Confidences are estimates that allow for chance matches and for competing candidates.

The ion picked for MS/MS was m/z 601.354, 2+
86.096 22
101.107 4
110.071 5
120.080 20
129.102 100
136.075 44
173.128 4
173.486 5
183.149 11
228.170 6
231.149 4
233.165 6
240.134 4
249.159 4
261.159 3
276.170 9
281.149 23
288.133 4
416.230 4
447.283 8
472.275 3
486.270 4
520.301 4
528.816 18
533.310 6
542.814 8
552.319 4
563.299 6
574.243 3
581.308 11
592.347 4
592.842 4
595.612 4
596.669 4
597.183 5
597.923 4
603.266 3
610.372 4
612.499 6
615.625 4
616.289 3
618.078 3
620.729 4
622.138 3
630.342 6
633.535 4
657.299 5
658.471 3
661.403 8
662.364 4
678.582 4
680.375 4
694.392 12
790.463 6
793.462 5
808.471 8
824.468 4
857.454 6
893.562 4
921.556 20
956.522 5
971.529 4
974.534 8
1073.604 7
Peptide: KVGTFKFIYV (confidence 0.99)
Mods: none
Formula: C61H92N12O13
Theoretical neutral mass: 1200.6907 Da
Share of listed intensity explained: 39%
Bonds covered: 7 of 9
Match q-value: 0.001
From protein: SAM and SH3 domain-containing protein 1 (SASH1, O94885)
Location: 601-610
Protein's organism: Homo sapiens
Precursor neutral mass: 1200.693 Da
Order taken from the database: G3-F5
Fragment annotation: 136.075 [immonium Y]; 281.149 [y2]; 86.096 [immonium L/I]; 921.556 [b8]; 120.080 [immonium F]; 542.814 [b9 2+]; 661.403 [b6]; 974.534 [y8]; 808.471 [b7]; 1073.604 [y9]; 790.463 [b7-H2O]; 533.310 [b5]; 228.170 [b2]; 956.522 [y8-H2O]; 893.562 [a8]; 552.319 [internal KFIY]; 592.842 [prec-NH3 2+]; 101.107 [a1]; 592.347 [prec-H2O 2+]

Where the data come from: Organism: Homo sapiens. Take into account that no protease digestion was applied to these peptides. Fragmentation by HCD; spectra measured on Orbitrap Fusion.